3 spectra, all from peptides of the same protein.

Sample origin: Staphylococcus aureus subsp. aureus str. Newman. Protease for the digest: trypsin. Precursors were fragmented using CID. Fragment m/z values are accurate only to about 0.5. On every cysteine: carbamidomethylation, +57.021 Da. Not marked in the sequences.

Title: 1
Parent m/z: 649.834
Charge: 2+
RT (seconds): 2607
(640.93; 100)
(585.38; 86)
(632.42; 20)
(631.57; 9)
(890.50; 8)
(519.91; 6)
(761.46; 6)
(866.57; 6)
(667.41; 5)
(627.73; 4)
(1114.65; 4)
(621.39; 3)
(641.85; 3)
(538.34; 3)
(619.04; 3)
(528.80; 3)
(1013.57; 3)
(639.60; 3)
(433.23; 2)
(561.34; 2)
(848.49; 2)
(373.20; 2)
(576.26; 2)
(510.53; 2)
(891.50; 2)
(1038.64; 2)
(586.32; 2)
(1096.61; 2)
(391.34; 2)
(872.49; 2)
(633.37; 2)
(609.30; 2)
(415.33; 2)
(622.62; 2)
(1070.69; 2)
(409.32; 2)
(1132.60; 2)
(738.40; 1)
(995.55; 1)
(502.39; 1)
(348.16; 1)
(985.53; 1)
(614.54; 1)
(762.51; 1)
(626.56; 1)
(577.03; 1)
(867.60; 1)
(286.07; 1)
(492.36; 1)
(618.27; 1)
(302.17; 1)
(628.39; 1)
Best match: ELR(+10)EEAQFTR(+10)
Probability correct: 99%
Ion assignments:
y3 433.23
y8-H2O++ 519.91
y8++ 528.80
b4 538.34
y4 561.34
y9++ 585.38
y5 632.42
y5 isotope 633.37
precursor-H2O++ 640.93
b5 667.41
y6 761.46
y6 isotope 762.51
b7-H2O 848.49
b7 866.57
b7 isotope 867.60
y7 890.50
y7 isotope 891.50
b8 1013.57
y8-H2O 1038.64
b9 1114.65

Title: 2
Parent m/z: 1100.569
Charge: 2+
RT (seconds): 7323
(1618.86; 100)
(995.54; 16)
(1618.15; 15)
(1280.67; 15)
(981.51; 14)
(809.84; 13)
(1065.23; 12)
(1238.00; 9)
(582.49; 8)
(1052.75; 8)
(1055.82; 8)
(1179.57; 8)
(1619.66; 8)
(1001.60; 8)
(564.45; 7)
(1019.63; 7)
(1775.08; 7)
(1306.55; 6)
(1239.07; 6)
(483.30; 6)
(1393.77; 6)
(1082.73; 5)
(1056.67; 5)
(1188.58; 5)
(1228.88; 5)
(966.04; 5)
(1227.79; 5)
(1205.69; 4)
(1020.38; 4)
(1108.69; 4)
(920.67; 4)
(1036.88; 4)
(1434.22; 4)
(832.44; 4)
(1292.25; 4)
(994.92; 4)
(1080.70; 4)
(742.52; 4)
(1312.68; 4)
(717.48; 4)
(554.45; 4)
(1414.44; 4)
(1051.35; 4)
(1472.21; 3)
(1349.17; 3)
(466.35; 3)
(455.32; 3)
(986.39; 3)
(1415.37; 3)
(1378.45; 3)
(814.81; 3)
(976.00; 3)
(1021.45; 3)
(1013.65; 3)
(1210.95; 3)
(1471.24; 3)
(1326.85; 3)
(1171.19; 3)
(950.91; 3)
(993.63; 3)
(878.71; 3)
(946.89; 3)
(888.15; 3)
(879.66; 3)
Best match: VVAGVGVPQITAIYDCATEAR(+10)
Probability correct: 99%
Ion assignments:
a6 455.32
b6-NH3 466.35
b6 483.30
a7 554.45
b7-H2O 564.45
b7 582.49
y6 717.48
y14++ 809.84
y7 832.44
y16++ 888.15
b10 920.67
y18++ 966.04
y8 995.54
y19++ 1001.60
y9 1108.69
y10 1179.57
b13 1205.69
y11 1280.67
y12 1393.77
y14 1618.86
y16 1775.08

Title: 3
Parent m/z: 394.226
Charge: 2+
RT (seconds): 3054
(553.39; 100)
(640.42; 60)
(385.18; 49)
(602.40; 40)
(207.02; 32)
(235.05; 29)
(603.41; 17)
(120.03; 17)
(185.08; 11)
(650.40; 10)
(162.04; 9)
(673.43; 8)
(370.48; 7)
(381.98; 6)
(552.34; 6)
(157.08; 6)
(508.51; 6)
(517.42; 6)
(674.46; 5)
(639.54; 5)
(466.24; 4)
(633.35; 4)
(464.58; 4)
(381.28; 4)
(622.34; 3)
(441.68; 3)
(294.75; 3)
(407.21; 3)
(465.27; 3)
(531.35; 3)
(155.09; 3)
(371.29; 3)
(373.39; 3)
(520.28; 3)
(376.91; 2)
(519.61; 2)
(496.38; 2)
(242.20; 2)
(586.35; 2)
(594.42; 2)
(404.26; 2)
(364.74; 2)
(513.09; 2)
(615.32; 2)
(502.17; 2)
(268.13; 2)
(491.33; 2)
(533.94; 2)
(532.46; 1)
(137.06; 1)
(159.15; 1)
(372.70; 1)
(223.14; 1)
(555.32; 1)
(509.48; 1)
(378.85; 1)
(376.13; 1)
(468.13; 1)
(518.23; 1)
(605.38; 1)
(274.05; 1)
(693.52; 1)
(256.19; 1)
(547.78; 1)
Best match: FSGDIIK(+8)
Probability correct: 98%
Ion assignments:
y1 155.09
a2 207.02
b2 235.05
y3 381.28
precursor-H2O++ 385.18
b4 407.21
y4 496.38
b5 520.28
y5 553.39
y6-H2O 622.34
b6 633.35
y6 640.42

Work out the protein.
Inosine-5'-monophosphate dehydrogenase (guaB, P65169).

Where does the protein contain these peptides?
VVAGVGVPQITAIYDCATEAR (311-331), FSGDIIK (345-351), ELREEAQFTR (454-463).

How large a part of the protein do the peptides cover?
8% coverage, from 38 of 488 residues.